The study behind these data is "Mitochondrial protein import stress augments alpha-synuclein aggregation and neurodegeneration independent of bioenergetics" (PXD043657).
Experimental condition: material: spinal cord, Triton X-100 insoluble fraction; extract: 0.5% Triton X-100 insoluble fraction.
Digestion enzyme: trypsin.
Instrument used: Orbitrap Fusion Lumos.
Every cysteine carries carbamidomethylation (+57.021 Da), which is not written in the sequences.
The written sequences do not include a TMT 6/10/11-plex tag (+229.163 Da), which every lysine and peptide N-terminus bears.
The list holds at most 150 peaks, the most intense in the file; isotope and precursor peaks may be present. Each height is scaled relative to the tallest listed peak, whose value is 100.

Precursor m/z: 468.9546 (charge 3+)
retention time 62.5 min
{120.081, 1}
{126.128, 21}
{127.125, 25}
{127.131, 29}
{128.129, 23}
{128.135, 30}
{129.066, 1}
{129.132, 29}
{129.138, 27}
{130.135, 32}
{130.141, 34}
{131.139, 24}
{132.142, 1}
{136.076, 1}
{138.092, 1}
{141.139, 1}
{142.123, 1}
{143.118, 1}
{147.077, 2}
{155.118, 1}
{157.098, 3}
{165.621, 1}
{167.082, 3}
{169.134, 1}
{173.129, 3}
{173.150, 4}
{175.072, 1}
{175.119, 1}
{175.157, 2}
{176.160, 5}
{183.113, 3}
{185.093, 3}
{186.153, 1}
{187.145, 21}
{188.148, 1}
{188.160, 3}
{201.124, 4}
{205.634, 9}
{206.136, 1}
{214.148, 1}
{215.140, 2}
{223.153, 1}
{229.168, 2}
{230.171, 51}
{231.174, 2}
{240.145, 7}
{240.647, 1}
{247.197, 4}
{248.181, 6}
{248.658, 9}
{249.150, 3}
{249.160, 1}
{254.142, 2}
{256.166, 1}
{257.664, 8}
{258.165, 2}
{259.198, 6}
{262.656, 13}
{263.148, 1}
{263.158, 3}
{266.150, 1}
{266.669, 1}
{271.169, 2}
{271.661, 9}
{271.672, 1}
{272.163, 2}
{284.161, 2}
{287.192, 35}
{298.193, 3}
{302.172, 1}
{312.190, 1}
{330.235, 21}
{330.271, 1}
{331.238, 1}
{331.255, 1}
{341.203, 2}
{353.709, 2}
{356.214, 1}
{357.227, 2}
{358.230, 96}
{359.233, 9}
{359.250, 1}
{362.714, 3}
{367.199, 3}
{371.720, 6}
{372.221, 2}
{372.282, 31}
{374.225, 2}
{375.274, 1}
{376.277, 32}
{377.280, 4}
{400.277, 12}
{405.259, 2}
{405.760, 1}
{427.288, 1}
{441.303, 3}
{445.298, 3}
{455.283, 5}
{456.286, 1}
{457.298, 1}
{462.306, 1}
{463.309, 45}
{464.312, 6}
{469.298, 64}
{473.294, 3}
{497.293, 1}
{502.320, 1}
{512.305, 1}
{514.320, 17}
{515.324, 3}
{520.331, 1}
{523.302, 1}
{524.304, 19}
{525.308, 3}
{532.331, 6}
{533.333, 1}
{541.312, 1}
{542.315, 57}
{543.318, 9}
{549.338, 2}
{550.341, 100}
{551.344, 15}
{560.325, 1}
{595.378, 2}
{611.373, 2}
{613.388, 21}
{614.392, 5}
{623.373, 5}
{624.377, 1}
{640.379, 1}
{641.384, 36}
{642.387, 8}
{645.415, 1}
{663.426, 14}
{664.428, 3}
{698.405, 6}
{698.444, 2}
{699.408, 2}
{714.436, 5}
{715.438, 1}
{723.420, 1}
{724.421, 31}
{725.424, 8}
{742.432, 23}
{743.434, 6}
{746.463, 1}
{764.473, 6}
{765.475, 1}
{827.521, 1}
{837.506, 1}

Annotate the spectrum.
376.277 y(1), 463.309 y(2), 550.341 y(3), 663.426 y(4), 764.473 y(5), 358.230 b(1), 455.283 b(2), 542.315 b(3), 641.384 b(4), 742.432 b(5), 359.250 y(1)-NH3, 445.298 y(2)-H2O, 223.153 y(2)-H2O 2+, 532.331 y(3)-H2O, 266.669 y(3)-H2O 2+, 645.415 y(4)-H2O, 746.463 y(5)-H2O, 374.225 y(5)-NH3 2+, 524.304 b(3)-H2O, 623.373 b(4)-H2O, 724.421 b(5)-H2O, 837.506 b(6)-H2O, 330.235 a(1), 427.288 a(2), 514.320 a(3), 613.388 a(4), 714.436 a(5), 147.077 SS-CO internal, 157.098 PS-CO internal, 167.082 PS-H2O internal, 173.129 VT-CO internal, 175.072 SS internal, 183.113 VT-H2O internal, 185.093 PS internal, 187.145 TI-CO internal, 201.124 VT internal, 215.140 TI internal, 266.150 PSV-H2O internal, 284.161 PSV internal, 302.172 TIS internal, 230.171 tag ion, 126.128 reporter, 127.125 reporter, 127.131 reporter, 128.129 reporter, 128.135 reporter, 129.132 reporter, 129.138 reporter, 130.135 reporter, 130.141 reporter, 131.139 reporter, 132.142 reporter isotope, 188.148 TI-CO internal isotope, 231.174 tag ion isotope, 331.238 a(1) isotope, 359.233 b(1) isotope, 377.280 y(1) isotope, 456.286 b(2) isotope, 464.312 y(2) isotope, 515.324 a(3) isotope, 525.308 b(3)-H2O isotope, 533.333 y(3)-H2O isotope, 543.318 b(3) isotope, 551.344 y(3) isotope, 614.392 a(4) isotope, 624.377 b(4)-H2O isotope, 642.387 b(4) isotope, 664.428 y(4) isotope, 715.438 a(5) isotope, 725.424 b(5)-H2O isotope, 743.434 b(5) isotope, 765.475 y(5) isotope

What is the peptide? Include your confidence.
QPSVTISSK (confidence 0.99)

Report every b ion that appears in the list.
b1, b2, b3, b4 and b5.

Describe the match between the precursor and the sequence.
Error in ppm: +2.1 (calculated m/z 468.9536).

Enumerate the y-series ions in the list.
y1, y2, y3, y4 and y5.

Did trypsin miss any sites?
None.